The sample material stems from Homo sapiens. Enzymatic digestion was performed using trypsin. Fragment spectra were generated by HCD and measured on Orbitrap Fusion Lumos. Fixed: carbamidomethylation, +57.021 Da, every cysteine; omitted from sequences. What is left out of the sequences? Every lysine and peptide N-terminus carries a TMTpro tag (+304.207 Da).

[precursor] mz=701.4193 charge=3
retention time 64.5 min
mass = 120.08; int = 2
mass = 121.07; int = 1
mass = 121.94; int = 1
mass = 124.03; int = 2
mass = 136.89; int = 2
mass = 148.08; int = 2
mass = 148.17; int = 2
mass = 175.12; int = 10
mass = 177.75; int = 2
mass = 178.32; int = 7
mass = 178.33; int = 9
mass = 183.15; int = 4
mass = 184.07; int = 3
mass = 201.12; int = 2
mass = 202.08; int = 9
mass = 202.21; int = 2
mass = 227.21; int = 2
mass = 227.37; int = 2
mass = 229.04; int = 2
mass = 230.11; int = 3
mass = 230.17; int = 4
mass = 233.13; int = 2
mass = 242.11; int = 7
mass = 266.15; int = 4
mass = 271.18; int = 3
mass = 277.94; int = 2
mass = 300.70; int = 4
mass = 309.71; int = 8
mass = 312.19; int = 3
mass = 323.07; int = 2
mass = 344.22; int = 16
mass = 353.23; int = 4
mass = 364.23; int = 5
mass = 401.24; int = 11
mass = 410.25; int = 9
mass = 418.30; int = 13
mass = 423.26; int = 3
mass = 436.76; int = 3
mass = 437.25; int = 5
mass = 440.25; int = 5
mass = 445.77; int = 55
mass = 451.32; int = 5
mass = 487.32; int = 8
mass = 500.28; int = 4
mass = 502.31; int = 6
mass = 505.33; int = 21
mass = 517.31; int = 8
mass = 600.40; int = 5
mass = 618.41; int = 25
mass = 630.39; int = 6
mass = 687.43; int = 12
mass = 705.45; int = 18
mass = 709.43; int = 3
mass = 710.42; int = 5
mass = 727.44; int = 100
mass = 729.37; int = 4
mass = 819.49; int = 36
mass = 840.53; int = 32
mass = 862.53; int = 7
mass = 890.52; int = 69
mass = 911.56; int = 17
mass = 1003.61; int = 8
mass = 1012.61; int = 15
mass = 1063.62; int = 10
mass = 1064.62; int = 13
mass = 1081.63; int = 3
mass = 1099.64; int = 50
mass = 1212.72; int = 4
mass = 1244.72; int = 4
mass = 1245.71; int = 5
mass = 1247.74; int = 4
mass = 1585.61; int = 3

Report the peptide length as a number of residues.
The peptide is 17 residues long.

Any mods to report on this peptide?
None.

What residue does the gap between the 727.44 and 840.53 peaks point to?
Between the peaks lies a gap of 113.09, matching leucine or isoleucine (L/I), for which the residue mass is 113.08.

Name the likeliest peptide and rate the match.
1. LSLSNAISTALPLTQLR (secure)

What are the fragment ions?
[(175.12, "y1"), (517.31, "y4"), (630.39, "y5"), (727.44, "y6"), (364.23, "y6++"), (840.53, "y7"), (911.56, "y8"), (1012.61, "y9"), (1099.64, "y10"), (1212.72, "y11"), (418.30, "b1"), (505.33, "b2"), (618.41, "b3"), (705.45, "b4"), (819.49, "b5"), (890.52, "b6"), (1003.61, "b7"), (271.18, "y2-NH3"), (500.28, "y4-NH3"), (709.43, "y6-H2O"), (710.42, "y6-NH3"), (1081.63, "y10-H2O"), (487.32, "b2-H2O"), (600.40, "b3-H2O"), (687.43, "b4-H2O"), (1244.72, "b10-H2O"), (862.53, "a6"), (184.07, "internal SN-H2O"), (201.12, "internal SL"), (202.08, "internal SN"), (230.11, "internal TQ"), (312.19, "internal PLT"), (440.25, "internal PLTQ"), (1245.71, "b10-H2O iso1")]

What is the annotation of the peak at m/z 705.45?
You are looking at b4 at m/z 705.45, which corresponds to the first 4 residues (LSLS), charge 1+.